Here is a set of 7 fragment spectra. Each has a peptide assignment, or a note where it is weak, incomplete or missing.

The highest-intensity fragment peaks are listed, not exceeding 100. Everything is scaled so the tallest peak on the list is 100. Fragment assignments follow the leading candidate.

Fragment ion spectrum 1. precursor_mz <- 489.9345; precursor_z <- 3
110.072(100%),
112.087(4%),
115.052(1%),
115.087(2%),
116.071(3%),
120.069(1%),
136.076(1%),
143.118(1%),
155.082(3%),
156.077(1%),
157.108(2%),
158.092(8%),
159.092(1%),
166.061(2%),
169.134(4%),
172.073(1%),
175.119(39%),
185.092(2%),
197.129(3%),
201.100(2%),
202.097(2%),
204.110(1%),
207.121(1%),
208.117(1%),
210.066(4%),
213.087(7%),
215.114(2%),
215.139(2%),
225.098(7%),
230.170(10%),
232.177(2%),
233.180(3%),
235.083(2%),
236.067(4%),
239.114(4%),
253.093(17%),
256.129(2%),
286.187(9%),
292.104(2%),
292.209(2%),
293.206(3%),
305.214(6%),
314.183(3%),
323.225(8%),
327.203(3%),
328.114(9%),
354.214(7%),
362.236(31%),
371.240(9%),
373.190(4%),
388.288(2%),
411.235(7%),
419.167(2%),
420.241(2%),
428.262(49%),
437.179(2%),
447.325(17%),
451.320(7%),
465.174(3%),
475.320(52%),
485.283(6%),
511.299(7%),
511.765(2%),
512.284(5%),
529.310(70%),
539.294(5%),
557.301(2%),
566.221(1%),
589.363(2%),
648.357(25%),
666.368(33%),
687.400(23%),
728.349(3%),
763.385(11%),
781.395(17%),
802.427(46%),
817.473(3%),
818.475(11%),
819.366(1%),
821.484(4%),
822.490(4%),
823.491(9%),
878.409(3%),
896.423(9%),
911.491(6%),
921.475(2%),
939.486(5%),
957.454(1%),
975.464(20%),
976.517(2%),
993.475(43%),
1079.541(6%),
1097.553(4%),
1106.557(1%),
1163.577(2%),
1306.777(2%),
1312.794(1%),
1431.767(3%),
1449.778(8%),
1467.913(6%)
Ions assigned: 175.119 (y1+ +R), 371.240 (y3+ +PV), 428.262 (y4+ +G), 529.310 (y5+ +T), 666.368 (y6+ +H), 781.395 (y7+ +D), 896.423 (y8+ +D), 993.475 (y9+ +P), 1106.557 (y10+ +L), 362.236 (b1+ +(+304.21)-G), 475.320 (b2+ +L), 687.400 (b4+ +PD), 802.427 (b5+ +D), 939.486 (b6+ +H), 1097.553 (b8+ +TG), 157.108 (y1-H2O+), 158.092 (y1-NH3+), 354.214 (y3-NH3+), 411.235 (y4-NH3+), 511.299 (y5-H2O+), 512.284 (y5-NH3+), 648.357 (y6-H2O+), 763.385 (y7-H2O+), 878.409 (y8-H2O+), 975.464 (y9-H2O+), 921.475 (b6-H2O+), 511.765 (b7-H2O++), 1079.541 (b8-H2O+), 447.325 (a2+), 911.491 (a6+), 155.082 (int. GP), 169.134 (int. PV-CO), 185.092 (int. PD-CO), 197.129 (int. PV), 213.087 (int. PD), 225.098 (int. DH-CO), 239.114 (int. HT), 253.093 (int. DH), 256.129 (int. TGP), 328.114 (int. PDD), 465.174 (int. PDDH), 566.221 (int. PDDHT), 110.072 (immonium H), 112.087 (immonium R-NH3), 305.214 (whole tag)
Interpretation: (+304.21)-GLPDDHTGPVR
Assignment confidence: 0.99
Not ruled out: nothing close

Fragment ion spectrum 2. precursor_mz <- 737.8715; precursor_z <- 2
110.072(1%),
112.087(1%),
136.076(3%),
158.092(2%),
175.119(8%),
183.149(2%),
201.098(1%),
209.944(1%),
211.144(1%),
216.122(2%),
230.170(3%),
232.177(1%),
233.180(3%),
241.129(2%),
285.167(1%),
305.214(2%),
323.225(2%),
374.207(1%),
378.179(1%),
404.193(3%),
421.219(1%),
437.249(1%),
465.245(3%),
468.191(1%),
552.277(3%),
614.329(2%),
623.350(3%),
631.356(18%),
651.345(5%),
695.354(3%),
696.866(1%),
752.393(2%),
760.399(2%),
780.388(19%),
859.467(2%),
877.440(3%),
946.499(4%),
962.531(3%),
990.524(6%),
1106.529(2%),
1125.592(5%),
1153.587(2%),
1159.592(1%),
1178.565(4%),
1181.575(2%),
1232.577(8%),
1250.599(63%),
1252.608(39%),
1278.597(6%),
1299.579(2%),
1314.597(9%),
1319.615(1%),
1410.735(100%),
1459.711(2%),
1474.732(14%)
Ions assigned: 175.119 (y1+ +R), 695.354 (y5+), 465.245 (b1+ +(+304.21)-C(+57.02)), 552.277 (b2+ +S), 651.345 (b3+ +V), 780.388 (b4+ +E), 877.440 (b5+ +P), 990.524 (b6+ +I), 1153.587 (b7+ +Y), 158.092 (y1-NH3+), 421.219 (y3-CH4SO+), 468.191 (y3-NH3+), 631.356 (y5-CH4SO+), 760.399 (y6-CH4SO+), 404.193 (y6-NH3++), 859.467 (y7-CH4SO+), 946.499 (y8-CH4SO+), 437.249 (a1+), 623.350 (a3+), 752.393 (a4+), 962.531 (a6+), 1125.592 (a7+), 1474.732 (precursor+), 112.087 (immonium R-NH3), 136.076 (immonium Y), 305.214 (whole tag)
Interpretation: (+304.21)-C(+57.02)SVEPIYM(+15.99)R
Assignment confidence: 0.98
Not ruled out: nothing close

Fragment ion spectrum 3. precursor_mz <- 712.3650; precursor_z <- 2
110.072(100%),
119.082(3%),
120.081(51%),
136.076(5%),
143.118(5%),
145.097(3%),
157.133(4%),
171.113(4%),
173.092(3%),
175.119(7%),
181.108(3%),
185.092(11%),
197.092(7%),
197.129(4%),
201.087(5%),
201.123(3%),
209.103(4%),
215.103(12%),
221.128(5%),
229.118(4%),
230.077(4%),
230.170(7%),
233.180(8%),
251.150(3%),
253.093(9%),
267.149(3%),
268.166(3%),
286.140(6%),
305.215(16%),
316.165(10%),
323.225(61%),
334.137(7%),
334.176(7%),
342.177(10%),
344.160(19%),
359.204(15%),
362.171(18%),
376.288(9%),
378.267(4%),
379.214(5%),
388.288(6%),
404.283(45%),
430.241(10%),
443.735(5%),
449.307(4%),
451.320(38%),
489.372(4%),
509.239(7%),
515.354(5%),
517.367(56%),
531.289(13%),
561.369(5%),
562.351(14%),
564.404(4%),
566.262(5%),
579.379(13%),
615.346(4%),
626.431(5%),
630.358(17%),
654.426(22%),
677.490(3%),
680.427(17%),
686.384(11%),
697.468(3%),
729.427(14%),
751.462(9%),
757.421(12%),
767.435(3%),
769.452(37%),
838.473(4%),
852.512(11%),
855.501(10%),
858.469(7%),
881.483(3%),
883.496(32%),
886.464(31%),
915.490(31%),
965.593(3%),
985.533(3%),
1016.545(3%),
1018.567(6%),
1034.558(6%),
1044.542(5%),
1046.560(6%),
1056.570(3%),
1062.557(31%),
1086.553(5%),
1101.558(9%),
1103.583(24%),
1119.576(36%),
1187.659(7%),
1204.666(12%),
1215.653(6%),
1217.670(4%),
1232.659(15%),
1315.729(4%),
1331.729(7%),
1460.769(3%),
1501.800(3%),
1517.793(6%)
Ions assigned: 175.119 (y1+ +R), 359.204 (y3+ +PS), 430.241 (y4+ +A), 531.289 (y5+ +T), 630.358 (y6+ +V), 729.427 (y7+ +V), 858.469 (y8+ +E), 915.490 (y9+ +G), 1062.557 (y10+ +F), 215.103 (b2+ +(+42.01)-AT), 362.171 (b3+ +F), 509.239 (b4+ +F), 566.262 (b5+ +G), 342.177 (y3-NH3+), 1044.542 (y10-H2O+), 197.092 (b2-H2O+), 344.160 (b3-H2O+), 334.176 (a3+), 286.140 (int. GEV), 334.137 (int. FGE), 120.081 (immonium F)
Interpretation: (+42.01)-ATFFGEVVTAPSR
Assignment confidence: 0.99
Not ruled out: nothing close

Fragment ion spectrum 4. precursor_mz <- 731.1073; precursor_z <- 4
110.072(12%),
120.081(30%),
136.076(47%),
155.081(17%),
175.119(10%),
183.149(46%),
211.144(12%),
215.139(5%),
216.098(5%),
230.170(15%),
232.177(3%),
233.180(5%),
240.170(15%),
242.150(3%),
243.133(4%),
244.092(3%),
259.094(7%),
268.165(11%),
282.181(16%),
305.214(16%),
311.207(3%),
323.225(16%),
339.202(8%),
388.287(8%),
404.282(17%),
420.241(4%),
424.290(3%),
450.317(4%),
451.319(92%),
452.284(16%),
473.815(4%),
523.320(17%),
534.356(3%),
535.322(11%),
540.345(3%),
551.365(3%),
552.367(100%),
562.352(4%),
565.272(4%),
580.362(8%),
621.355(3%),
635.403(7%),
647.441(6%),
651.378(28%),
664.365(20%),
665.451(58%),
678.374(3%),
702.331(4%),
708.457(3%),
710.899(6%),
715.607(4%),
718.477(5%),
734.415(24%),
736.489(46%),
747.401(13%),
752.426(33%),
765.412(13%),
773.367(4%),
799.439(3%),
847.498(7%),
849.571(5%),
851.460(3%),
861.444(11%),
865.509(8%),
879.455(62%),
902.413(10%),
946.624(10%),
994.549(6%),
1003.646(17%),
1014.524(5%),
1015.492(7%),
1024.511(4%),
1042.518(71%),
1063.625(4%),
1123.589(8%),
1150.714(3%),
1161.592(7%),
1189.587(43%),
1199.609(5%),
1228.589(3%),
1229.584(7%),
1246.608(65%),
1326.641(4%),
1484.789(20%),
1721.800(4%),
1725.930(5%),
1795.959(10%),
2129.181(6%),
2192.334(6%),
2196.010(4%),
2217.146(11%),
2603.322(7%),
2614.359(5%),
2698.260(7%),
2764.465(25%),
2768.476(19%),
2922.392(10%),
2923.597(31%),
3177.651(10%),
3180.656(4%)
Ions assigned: none
Interpretation: no reliable match

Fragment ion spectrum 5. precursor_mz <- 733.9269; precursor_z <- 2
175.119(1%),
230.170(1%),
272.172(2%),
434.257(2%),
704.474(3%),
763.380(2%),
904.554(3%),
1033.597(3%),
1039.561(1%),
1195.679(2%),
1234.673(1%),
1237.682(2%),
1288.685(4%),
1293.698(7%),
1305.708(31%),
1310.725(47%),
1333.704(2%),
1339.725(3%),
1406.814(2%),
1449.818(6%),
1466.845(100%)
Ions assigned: 175.119 (y1+ +R), 272.172 (y2+ +P), 704.474 (y3+ +K(+304.21)), 904.554 (y5+ +AE), 1033.597 (y6+ +E), 434.257 (b1+ +(+304.21)-E), 763.380 (b4+ +EAE), 1195.679 (b5+ +K(+304.21)), 1466.845 (precursor+)
Interpretation: (+304.21)-EEAEK(+304.21)PR
Assignment confidence: 0.90
Not ruled out: nothing close

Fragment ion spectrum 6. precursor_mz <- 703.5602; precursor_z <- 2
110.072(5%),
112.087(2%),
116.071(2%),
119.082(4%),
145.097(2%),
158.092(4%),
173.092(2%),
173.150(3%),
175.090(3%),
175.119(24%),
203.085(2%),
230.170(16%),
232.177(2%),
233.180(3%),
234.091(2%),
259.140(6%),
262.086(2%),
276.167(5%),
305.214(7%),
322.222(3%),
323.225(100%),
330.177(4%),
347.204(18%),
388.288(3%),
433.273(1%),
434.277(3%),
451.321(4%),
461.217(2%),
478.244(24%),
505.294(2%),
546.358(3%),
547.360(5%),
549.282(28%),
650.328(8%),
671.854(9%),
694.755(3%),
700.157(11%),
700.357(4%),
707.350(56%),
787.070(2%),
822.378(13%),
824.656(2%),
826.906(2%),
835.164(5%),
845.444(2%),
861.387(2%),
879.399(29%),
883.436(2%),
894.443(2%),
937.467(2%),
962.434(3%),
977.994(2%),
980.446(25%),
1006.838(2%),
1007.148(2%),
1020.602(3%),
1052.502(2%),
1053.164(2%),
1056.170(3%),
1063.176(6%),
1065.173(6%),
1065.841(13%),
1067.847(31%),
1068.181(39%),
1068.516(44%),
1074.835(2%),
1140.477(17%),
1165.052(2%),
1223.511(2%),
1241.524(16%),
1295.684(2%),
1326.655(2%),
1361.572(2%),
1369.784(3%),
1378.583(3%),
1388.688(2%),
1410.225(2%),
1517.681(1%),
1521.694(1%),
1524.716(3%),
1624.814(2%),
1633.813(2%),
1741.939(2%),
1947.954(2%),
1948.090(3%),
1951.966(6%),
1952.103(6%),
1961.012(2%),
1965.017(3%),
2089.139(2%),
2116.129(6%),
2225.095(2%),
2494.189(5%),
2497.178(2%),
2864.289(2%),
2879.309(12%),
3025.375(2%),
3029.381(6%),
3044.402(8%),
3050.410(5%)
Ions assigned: none
Interpretation: unassigned

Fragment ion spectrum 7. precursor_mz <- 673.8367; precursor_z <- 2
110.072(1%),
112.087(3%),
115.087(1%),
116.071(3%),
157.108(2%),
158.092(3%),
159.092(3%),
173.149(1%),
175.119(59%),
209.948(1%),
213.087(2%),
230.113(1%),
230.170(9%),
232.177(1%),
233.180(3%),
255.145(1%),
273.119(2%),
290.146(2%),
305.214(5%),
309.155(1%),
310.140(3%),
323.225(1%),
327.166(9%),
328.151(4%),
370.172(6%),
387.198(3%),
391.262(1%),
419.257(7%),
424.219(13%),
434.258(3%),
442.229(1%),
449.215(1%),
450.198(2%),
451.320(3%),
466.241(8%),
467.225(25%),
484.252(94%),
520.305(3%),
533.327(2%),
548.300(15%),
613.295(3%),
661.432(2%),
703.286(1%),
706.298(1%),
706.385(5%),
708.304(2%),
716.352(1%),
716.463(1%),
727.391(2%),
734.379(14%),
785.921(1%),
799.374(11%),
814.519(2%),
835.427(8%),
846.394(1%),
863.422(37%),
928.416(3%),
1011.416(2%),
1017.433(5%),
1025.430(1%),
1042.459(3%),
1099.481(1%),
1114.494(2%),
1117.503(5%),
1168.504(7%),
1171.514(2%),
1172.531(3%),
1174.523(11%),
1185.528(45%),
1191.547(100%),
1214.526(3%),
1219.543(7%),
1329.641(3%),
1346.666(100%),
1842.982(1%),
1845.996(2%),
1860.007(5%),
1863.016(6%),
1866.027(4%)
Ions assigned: 175.119 (y1+ +R), 290.146 (y2+ +D), 387.198 (y3+ +P), 484.252 (y4+ +P), 613.295 (y5+ +E), 799.374 (y6+ +W), 928.416 (y7+ +E), 419.257 (b1+ +(+304.21)-N), 548.300 (b2+ +E), 734.379 (b3+ +W), 863.422 (b4+ +E), 157.108 (y1-H2O+), 158.092 (y1-NH3+), 273.119 (y2-NH3+), 370.172 (y3-NH3+), 466.241 (y4-H2O+), 467.225 (y4-NH3+), 846.394 (b4-NH3+), 391.262 (a1+), 520.305 (a2+), 706.385 (a3+), 835.427 (a4+), 1346.666 (precursor+), 213.087 (int. PD), 310.140 (int. PPD), 112.087 (immonium R-NH3), 159.092 (immonium W), 305.214 (whole tag)
Interpretation: (+304.21)-NEWEPPDR
Assignment confidence: 0.98
Not ruled out: nothing close

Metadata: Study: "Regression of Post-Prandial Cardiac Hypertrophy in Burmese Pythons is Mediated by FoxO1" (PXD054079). The biological material was derived from Python bivittatus. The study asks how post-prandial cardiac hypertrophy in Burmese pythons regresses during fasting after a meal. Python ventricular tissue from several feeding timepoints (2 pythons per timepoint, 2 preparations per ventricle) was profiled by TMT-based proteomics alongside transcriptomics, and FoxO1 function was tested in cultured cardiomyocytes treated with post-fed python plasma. Cleavage enzyme: trypsin. Mass spectrometer used: Q Exactive HF-X. Fragment m/z values are singly charged equivalents where a charge could be assigned, and as recorded otherwise.